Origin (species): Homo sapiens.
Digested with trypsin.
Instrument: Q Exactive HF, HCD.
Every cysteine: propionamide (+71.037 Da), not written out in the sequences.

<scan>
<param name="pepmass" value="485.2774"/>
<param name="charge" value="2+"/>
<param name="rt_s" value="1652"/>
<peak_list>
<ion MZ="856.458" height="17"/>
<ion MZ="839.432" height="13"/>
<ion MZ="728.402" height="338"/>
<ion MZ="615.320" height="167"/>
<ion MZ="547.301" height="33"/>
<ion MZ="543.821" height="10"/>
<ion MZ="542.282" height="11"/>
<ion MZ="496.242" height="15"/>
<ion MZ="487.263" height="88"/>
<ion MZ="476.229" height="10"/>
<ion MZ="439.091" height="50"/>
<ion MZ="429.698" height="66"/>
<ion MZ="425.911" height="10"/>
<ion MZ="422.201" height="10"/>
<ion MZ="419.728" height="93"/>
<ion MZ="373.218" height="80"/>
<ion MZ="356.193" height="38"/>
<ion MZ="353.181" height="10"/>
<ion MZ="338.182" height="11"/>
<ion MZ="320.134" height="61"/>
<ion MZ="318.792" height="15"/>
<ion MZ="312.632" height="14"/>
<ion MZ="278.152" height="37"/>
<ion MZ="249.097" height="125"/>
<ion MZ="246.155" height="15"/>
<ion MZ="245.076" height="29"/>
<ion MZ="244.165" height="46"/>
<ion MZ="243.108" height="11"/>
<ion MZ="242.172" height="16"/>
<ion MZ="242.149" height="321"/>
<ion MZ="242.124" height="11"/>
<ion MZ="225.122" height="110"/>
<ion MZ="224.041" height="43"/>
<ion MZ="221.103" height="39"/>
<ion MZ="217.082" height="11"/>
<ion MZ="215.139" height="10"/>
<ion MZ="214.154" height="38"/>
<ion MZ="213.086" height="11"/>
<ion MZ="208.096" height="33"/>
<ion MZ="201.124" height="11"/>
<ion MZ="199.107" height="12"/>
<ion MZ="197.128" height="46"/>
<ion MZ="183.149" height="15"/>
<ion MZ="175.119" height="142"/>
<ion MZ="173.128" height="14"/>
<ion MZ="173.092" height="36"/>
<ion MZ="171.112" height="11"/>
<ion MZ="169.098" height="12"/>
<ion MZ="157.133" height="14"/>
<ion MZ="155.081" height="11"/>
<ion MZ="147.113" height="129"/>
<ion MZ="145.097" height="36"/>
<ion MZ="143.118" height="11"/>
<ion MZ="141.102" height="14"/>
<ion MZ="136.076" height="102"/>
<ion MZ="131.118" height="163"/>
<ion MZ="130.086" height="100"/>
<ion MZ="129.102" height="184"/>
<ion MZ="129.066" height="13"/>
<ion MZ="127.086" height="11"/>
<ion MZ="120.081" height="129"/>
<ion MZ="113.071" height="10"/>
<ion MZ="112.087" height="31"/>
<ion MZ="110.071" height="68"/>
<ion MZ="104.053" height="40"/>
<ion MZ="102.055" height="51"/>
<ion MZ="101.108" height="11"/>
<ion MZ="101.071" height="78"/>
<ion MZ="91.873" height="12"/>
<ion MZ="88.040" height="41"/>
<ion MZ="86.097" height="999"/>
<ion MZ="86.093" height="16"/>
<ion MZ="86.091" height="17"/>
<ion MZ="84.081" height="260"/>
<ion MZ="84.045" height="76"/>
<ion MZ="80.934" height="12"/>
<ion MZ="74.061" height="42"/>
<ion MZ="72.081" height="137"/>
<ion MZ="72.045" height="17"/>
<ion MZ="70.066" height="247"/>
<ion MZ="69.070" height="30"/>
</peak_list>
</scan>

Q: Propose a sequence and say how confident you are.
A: IQIQNPTR [0.99]

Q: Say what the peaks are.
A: imm(P) (70.07), imm(T) (74.06), imm(Q-NH3) (84.05), imm(L/I) (86.10), imm(Q) (101.07), imm(R-NH3) (112.09), internal PT-CO (171.11), y1+ (175.12), internal PT (199.11), a2+ (214.15), b2-NH3+ (225.12), b2+ (242.15), internal QN (243.11), y3-NH3+ (356.19), y3+ (373.22), y7-H2O++ (419.73), y4+ (487.26), y5+ (615.32), y6+ (728.40), y7-NH3+ (839.43), y7+ (856.46)